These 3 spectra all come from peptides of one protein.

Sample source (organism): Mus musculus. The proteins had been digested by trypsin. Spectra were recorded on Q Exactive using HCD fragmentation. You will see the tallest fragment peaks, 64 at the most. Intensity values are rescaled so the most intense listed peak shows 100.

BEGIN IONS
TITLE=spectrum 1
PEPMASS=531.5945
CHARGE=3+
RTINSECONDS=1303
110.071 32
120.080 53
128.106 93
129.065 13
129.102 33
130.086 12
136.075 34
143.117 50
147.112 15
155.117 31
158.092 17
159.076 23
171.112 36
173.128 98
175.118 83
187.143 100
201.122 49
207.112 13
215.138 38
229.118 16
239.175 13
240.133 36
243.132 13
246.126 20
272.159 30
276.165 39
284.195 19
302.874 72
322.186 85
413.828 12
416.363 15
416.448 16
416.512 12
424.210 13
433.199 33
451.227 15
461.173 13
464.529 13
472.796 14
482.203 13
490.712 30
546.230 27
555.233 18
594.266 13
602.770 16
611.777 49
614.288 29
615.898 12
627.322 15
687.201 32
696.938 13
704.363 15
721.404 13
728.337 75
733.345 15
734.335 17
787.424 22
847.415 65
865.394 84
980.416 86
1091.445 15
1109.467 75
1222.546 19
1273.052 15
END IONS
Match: VTGLLEN[Deamidated]HNYEFR
Confidence: high, 99%
Could also be: none found
Peak labels: 110.071 -> imm(H) | 120.080 -> imm(F) | 136.075 -> imm(Y) | 143.117 -> internal GL-CO | 158.092 -> y(1)-NH3 | 159.076 -> internal TG | 171.112 -> internal GL | 173.128 -> a(2) | 175.118 -> y(1) | 201.122 -> b(2) | 215.138 -> internal LE-CO | 240.133 -> b(3)-H2O | 243.132 -> internal LE | 272.159 -> internal TGL | 284.195 -> internal GLL | 322.186 -> y(2) | 433.199 -> y(6)²⁺ | 451.227 -> y(3) | 482.203 -> y(7)-NH3²⁺ | 490.712 -> y(7)²⁺ | 546.230 -> y(8)-H2O²⁺ | 555.233 -> y(8)²⁺ | 602.770 -> y(9)-H2O²⁺ | 611.777 -> y(9)²⁺ | 614.288 -> y(4) | 728.337 -> y(5) | 865.394 -> y(6) | 980.416 -> y(7) | 1091.445 -> y(8)-H2O | 1109.467 -> y(8) | 1222.546 -> y(9)

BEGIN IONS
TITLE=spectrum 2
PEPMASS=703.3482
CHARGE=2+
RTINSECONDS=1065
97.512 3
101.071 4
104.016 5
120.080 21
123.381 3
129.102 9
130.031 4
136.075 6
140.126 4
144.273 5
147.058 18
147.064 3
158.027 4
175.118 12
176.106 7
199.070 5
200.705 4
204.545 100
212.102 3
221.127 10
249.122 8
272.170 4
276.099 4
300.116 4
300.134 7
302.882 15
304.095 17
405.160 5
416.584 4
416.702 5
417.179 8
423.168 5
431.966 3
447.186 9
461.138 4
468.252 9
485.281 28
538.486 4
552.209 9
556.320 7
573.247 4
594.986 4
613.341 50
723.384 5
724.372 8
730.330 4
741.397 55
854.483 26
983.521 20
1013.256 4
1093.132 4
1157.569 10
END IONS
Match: FTC[Propionamide]EIQGAPNVR
Confidence: fairly high, 90%
Could also be: none found
Peak labels: 101.071 -> imm(Q) | 120.080 -> imm(F) | 175.118 -> y(1) | 212.102 -> internal PN | 221.127 -> a(2) | 249.122 -> b(2) | 276.099 -> internal TC[Propionamide] | 304.095 -> internal C[Propionamide]E | 405.160 -> b(3)-H2O | 417.179 -> internal C[Propionamide]EI | 423.168 -> b(3) | 468.252 -> y(4)-NH3 | 485.281 -> y(4) | 552.209 -> b(4) | 556.320 -> y(5) | 613.341 -> y(6) | 724.372 -> y(7)-NH3 | 741.397 -> y(7) | 854.483 -> y(8) | 983.521 -> y(9) | 1157.569 -> y(10)

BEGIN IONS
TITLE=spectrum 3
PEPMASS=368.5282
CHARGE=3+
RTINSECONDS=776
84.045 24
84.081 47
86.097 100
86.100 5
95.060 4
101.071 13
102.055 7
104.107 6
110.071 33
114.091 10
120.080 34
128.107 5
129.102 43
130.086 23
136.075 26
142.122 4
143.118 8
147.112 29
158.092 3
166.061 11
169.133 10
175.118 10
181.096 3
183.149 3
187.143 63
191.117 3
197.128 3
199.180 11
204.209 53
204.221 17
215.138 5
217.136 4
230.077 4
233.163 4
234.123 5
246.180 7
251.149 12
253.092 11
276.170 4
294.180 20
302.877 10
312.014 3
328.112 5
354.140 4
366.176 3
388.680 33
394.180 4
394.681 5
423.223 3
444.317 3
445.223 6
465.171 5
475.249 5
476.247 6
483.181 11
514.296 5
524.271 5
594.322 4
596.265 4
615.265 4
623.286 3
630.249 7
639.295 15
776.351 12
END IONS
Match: TIIHDTQ[Deamidated]FK
Confidence: high, 99%
Could also be: none found
Peak labels: 84.081 -> imm(K-NH3) | 86.097 -> imm(L/I) | 110.071 -> imm(H) | 120.080 -> imm(F) | 129.102 -> y(1)-H2O | 130.086 -> y(1)-NH3 | 147.112 -> y(1) | 187.143 -> a(2) | 197.128 -> b(2)-H2O | 215.138 -> b(2) | 251.149 -> internal IH | 253.092 -> internal HD | 276.170 -> y(2)-H2O | 294.180 -> y(2) | 354.140 -> internal HDT | 366.176 -> internal IHD | 388.680 -> y(6)²⁺ | 423.223 -> y(3) | 445.223 -> y(7)²⁺ | 483.181 -> internal HDTQ[Deamidated] | 524.271 -> y(4) | 639.295 -> y(5) | 776.351 -> y(6)

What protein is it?
Titin (Ttn, A2ASS6).